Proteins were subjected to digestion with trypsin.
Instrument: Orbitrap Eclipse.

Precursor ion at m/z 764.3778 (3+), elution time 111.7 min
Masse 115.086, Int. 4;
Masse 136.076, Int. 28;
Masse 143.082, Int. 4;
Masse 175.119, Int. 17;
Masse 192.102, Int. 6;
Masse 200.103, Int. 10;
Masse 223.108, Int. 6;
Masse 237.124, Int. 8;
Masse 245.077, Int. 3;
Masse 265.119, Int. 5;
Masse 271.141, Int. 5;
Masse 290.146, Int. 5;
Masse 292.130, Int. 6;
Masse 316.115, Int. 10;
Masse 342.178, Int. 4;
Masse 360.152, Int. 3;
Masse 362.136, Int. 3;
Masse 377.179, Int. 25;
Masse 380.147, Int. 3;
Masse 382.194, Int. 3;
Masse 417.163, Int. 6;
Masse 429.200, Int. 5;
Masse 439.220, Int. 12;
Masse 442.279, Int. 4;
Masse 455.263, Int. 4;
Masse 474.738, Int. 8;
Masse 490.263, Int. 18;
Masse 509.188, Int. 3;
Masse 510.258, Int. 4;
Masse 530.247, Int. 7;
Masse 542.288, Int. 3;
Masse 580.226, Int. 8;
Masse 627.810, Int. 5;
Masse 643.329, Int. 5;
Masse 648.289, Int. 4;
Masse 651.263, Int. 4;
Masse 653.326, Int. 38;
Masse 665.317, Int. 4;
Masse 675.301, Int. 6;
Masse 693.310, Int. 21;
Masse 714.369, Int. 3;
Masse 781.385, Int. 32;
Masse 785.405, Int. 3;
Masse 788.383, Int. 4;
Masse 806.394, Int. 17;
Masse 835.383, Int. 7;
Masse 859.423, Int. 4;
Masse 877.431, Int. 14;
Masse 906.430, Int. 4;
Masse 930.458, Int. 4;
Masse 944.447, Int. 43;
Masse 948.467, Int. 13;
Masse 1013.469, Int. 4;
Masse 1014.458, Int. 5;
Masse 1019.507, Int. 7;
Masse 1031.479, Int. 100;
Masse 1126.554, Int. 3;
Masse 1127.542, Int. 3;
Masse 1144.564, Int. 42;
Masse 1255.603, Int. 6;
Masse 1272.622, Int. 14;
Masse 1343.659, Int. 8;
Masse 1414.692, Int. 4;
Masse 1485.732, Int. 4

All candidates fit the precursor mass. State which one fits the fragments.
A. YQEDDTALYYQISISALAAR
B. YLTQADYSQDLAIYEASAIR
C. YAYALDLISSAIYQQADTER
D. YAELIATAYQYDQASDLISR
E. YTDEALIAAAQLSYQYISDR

Selected: E, YTDEALIAAAQLSYQYISDR.

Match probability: 99%
Matched peaks: {"internal AA-CO": 115.086, "imm. Y": 136.076, "internal AA": 143.082, "y1": 175.119, "internal AQ": 200.103, "a2": 237.124, "internal DE": 245.077, "b2": 265.119, "internal AAQ": 271.141, "y2": 290.146, "internal YQ": 292.130, "internal DEA": 316.115, "internal AAAQ": 342.178, "y3-NH3": 360.152, "b3-H2O": 362.136, "y3": 377.179, "b3": 380.147, "y6-H2O++": 382.194, "internal TDEA": 417.163, "internal DEAL": 429.200, "y4": 490.263, "b4": 509.188, "b5": 580.226, "y10-H2O++": 627.810, "y5": 653.326, "a6": 665.317, "b6-H2O": 675.301, "b6": 693.310, "y6": 781.385, "b7-H2O": 788.383, "b7": 806.394, "b8-H2O": 859.423, "b8": 877.431, "b9-H2O": 930.458, "y7": 944.447, "b9": 948.467, "y8-H2O": 1013.469, "y8-NH3": 1014.458, "b10": 1019.507, "y8": 1031.479, "y9-H2O": 1126.554, "y9-NH3": 1127.542, "y9": 1144.564, "y10-NH3": 1255.603, "y10": 1272.622, "y11": 1343.659, "y12": 1414.692, "y13": 1485.732}